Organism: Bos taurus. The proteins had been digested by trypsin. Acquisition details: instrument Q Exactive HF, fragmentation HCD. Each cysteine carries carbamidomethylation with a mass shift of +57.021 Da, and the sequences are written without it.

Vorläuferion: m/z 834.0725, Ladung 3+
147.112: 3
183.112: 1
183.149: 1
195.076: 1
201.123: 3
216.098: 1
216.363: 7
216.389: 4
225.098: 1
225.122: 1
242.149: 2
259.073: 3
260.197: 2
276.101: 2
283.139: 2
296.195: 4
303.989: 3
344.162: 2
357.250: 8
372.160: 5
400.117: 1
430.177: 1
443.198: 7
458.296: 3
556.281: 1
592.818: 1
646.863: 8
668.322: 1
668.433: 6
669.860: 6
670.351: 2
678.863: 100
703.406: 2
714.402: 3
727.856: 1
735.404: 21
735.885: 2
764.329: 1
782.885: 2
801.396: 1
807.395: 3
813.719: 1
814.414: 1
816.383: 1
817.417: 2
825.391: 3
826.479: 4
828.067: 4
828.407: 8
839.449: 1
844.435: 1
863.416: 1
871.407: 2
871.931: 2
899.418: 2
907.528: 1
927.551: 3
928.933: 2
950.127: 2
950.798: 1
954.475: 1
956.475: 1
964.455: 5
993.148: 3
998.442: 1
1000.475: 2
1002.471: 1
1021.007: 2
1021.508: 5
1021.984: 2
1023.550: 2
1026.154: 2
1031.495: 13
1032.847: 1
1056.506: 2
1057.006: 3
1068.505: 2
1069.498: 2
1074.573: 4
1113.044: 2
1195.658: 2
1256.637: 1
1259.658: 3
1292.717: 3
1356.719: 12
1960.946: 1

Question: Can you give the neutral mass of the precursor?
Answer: It comes to 2499.196 Da, via (m/z − 1.00728) × 3.

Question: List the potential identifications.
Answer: QM[+15.9949]IAIADENQNHYLEPEEVLK
Reliability: 0.99

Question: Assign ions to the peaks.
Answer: precursor-NH3+++ = 828.41, b4-NH3+ = 443.20, b3-NH3+ = 372.16, y16++ = 964.46, precursor-H2O+++ = 828.07, y6+ = 714.40, b2-NH3+ = 259.07, y18++ 13C = 1057.01, y1+ = 147.11, y14++ = 871.41, y15++ = 928.93, y19++ = 1113.04, b2+ = 276.10, y2+ = 260.20, y17++ = 1021.01, y18++ = 1056.51, y10+ = 1256.64, b17-NH3++ = 998.44, b9+ = 1002.47, b13-NH3++ = 764.33, b5-NH3+ = 556.28

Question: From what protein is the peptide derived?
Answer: 45 kDa calcium-binding protein (SDF4, Q3ZBZ1), residues 314 to 334.

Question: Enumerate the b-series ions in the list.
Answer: b2 and b9.

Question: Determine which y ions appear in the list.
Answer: y1, y2, y6, y10, y14, y15, y16, y17, y18 and y19.